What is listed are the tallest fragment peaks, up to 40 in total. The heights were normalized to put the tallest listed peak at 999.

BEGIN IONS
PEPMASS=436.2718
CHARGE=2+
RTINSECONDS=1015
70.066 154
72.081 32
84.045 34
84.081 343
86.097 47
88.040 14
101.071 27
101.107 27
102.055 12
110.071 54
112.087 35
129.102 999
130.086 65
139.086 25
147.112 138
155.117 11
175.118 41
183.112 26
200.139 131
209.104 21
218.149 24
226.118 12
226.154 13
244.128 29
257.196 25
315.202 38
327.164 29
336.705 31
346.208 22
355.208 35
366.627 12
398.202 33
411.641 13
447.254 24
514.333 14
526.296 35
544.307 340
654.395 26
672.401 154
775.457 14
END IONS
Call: AKKPTGAAK, 99%
PTMs: none; Precursor mass error: +0.4 ppm; Backbone bonds with an ion: 6 of 8; Taxon: Macaca mulatta; Observed mass: 870.529 Da; Order taken from the database: A1-K2, G6-A7
Peaks accounted for: immonium P = 70.066, immonium K-NH3 = 84.081, immonium K = 101.107, y1-H2O = 129.102, y1-NH3 = 130.086, y1 = 147.112, b2-NH3 = 183.112, b2 = 200.139, y2 = 218.149, int PTGA = 327.164, y7^2 = 336.705, y4 = 346.208, int PTGAA = 398.202, y5 = 447.254, y6-H2O = 526.296, y6 = 544.307, b7 = 654.395, y7 = 672.401

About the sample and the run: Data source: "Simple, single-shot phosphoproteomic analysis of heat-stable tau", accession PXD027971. The study's record names Macaca mulatta and Rattus norvegicus. Recorded for this sample: material: dorsolateral prefrontal cortex; time: 25.3 years of age; age group: aged; extract: heat-stable fraction, total lysate (unenriched). The enzyme used for digestion was trypsin. For these measurements the instrument was Q Exactive.